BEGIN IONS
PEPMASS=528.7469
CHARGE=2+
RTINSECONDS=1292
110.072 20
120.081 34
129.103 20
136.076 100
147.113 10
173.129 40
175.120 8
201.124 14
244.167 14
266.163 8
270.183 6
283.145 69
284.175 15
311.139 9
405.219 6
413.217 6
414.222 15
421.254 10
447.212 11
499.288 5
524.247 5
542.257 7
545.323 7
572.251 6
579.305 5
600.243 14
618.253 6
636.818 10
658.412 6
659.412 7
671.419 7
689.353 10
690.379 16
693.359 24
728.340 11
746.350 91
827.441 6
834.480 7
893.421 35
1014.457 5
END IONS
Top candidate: YFGFEEHK
Reliability: 99%
Next best: nothing close
PTMs: none | Elemental formula: C51H65N11O14 | Calculated mass: 1055.4712 Da | Error: +7.6 ppm | Bond coverage: 6 of 7 | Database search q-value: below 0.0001 | Protein: Xanthine/uracil permease family (MMP0689, Q6LZE0) | Observed mass: 1055.479 Da
Fragment annotation:
  110.072 immonium H
  120.081 immonium F
  129.103 y1-H2O
  136.076 immonium Y
  147.113 y1
  266.163 y2-H2O
  283.145 a2
  284.175 y2
  311.139 b2
  413.217 y3
  447.212 y7^2
  524.247 y4-H2O
  542.257 y4
  728.340 y6-H2O
  746.350 y6
  893.421 y7

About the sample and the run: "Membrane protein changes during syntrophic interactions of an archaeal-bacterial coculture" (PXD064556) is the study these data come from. Organisms in this study: Nitratidesulfovibrio vulgaris str. Hildenborough and Methanococcus maripaludis S2. The sample: material: whole cells; medium: CCMA medium, anaerobic, 37 °C; time: stationary phase. Digestion of the proteins employed trypsin. The peptide ions were fragmented by HCD; the mass spectrometer was Orbitrap Exploris 480.